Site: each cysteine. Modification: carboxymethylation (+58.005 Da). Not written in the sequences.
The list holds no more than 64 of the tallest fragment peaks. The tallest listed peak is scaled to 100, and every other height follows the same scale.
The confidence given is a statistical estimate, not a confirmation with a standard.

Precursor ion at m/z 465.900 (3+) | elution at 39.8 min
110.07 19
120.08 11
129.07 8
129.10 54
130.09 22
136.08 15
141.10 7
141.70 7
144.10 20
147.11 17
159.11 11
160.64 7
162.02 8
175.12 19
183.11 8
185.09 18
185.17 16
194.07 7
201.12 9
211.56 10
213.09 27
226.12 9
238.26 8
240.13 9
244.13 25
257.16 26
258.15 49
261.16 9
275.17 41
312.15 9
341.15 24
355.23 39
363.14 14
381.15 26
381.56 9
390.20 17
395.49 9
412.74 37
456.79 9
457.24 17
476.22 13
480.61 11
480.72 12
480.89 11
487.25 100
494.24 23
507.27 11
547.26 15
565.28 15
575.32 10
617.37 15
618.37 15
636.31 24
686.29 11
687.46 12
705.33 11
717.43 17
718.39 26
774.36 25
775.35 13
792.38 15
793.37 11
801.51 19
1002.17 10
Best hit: ENHLAASSVPDQK
Est. probability: 99%
Other candidates: -
Modifications: none
Explained intensity: 49%
Cleavages seen: 8 of 12
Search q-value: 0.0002
What each peak is: 487.25 y4 | 129.10 y1-H2O | 258.15 y2-NH3 | 275.17 y2 | 381.15 b3 | 257.16 y2-H2O | 244.13 y4++ | 341.15 int(PDQ) | 636.31 b6 | 494.24 b4 | 130.09 y1-NH3 | 110.07 imm H | 147.11 y1 | 390.20 y3 | 792.38 b8-H2O | 547.26 b5-H2O | 565.28 b5 | 363.14 b3-H2O | 476.22 b4-H2O | 705.33 b7-H2O | 312.15 int(VPD)

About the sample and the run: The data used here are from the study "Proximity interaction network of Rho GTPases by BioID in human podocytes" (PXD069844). The analysed material came from Homo sapiens. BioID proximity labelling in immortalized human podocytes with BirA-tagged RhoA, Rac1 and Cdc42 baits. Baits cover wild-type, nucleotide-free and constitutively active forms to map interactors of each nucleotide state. Protease for the digest: trypsin. The mass spectrometer was Orbitrap Fusion.